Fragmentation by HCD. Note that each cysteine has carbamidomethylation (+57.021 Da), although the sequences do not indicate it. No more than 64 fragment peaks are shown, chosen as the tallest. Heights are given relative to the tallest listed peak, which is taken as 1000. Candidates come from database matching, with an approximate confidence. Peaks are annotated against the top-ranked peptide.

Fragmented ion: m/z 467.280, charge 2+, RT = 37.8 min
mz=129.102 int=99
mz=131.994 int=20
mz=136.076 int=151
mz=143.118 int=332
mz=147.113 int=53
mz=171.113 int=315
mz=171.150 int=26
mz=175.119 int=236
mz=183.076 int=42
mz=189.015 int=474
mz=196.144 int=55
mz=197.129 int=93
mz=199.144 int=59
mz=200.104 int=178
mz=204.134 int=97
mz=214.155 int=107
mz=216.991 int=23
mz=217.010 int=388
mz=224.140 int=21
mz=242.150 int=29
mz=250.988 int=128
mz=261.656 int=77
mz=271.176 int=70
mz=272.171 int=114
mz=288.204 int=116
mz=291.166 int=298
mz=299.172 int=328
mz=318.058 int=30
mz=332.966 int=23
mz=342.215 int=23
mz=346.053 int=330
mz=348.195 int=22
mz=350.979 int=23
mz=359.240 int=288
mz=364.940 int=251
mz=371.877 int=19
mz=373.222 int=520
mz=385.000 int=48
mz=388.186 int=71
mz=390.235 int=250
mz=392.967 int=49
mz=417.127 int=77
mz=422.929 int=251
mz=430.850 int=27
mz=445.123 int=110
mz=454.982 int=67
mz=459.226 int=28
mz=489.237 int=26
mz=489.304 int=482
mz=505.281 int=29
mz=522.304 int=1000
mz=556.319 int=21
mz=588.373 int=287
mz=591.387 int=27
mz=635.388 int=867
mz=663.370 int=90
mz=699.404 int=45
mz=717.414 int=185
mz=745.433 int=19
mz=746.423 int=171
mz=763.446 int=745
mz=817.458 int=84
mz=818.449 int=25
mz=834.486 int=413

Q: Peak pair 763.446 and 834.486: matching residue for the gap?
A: The gap is 71.040, which matches alanine (A), residue mass 71.037.

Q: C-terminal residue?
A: Arginine (R)

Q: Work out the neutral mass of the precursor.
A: 932.545 Da; that is (m/z − 1.00728) times 2.

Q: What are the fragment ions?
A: {"y1 +R": 175.119, "y2 +I": 288.204, "y3 +A": 359.240, "y4 +Y": 522.304, "y4^2+": 261.656, "y5 +I": 635.388, "y6 +Q": 763.446, "y7 +A": 834.486, "b2 +VA": 171.113, "b3 +Q": 299.172, "y3-NH3": 342.215, "y4-NH3": 505.281, "y6-NH3": 746.423, "y7-NH3": 817.458, "a2": 143.118, "a3": 271.176, "internal-AQ": 200.104, "internal-QI-CO": 214.155, "internal-QI": 242.150, "internal-IYA": 348.195, "imm Y": 136.076}

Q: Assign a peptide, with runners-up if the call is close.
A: VAQIYAIR
Match confidence: confident, 99%

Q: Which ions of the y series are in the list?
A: y1, y2, y3, y4, y5, y6 and y7.

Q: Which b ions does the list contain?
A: b2 and b3.

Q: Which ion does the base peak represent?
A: The signal at m/z 522.304 is annotated y4: the last 4 residues (YAIR), charge 1+.

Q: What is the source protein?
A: Small ribosomal subunit protein uS9 (RPS16, P62249), residues 78 to 85.